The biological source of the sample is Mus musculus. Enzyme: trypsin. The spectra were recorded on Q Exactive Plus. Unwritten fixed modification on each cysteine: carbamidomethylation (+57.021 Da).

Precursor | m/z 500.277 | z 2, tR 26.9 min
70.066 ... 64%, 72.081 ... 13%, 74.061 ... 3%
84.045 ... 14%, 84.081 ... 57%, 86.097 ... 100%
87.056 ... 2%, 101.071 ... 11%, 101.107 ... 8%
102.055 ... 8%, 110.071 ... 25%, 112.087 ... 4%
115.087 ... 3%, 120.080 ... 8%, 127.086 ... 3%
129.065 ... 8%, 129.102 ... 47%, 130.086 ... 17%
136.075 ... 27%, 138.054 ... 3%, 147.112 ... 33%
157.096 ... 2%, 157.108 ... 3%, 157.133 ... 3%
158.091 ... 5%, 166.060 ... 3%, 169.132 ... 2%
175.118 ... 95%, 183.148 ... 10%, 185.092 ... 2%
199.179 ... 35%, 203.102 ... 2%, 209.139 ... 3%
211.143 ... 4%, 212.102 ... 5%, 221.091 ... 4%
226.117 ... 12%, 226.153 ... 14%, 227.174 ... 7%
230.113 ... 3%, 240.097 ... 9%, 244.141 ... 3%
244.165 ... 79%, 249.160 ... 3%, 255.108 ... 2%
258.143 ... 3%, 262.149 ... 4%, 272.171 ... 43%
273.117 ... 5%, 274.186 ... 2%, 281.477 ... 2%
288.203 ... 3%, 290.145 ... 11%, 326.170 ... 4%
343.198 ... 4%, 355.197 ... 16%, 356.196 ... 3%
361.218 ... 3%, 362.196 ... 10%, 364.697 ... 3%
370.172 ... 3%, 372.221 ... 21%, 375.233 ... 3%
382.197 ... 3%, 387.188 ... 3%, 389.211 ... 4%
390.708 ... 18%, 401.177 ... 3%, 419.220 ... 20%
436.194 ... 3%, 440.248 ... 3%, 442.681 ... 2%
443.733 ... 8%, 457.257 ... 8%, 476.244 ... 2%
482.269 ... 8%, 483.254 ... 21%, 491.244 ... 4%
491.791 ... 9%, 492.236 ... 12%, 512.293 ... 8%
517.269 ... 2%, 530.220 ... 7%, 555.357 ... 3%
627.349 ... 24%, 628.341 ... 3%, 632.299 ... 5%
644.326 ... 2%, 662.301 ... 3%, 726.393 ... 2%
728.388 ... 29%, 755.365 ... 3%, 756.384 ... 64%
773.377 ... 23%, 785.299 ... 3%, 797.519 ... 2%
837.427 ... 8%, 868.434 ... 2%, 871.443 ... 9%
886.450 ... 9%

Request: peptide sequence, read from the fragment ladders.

The precursor ion (m/z 500.277, charge 2+) has a neutral mass of 998.539 Da.

y series from the C-terminal end, starting value H2O + H+ (19.018):
y1 147.112: +128.094 = K
y2 244.165: +97.053 = P
y 644.326: +400.161 = a stretch that the mass alone does not identify
y 773.377: +129.051 = E
y 886.450: +113.073 = L/I
MH+ exceeds the last y ion by 113.10, corresponding to L/I

b-ion ladder, read starting at the N-terminus, from a single proton (1.007):
b2 227.174: +226.167 = maybe L/I + L/I
b 627.349: +400.175 = a stretch that the mass alone does not identify
b 756.384: +129.035 = E
Spacing between the final b ion and MH+ minus water: 225.15 = a gap that fits K + P (order open)

b 627.349 plus y 644.326 differs from the neutral mass plus two protons by 271.12 = a gap that fits D + R (order open)

What the steps support is LLE(271.12 Da)EPK; they leave the rest open. L = Leu or Ile.

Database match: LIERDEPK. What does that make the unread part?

Gap 271.12 -> RD (271.128)
Whole peptide: calculated 998.540 Da, measured 998.539.

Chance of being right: 98%
Fragment ions: y1 +K at 147.112 | y2 +P at 244.165 | y5 +RDE at 644.326 | y6 +E at 773.377 | y6 2+ at 387.188 | y7 +I at 886.450 | y7 2+ at 443.733 | b2 +LI at 227.174 | b5 +ERD at 627.349 | b6 +E at 756.384 | y1-H2O at 129.102 | y1-NH3 at 130.086 | y2-H2O at 226.153 | y3-H2O at 355.197 | y6-H2O at 755.365 | a2 at 199.179 | a6 at 728.388 | int. ERD at 401.177 | int. ERDE at 530.220 | immonium P at 70.066 | immonium E-H2O at 84.045 | immonium K-NH3 at 84.081 | immonium L/I at 86.097 | immonium K at 101.107 | immonium E at 102.055 | immonium R-NH3 at 112.087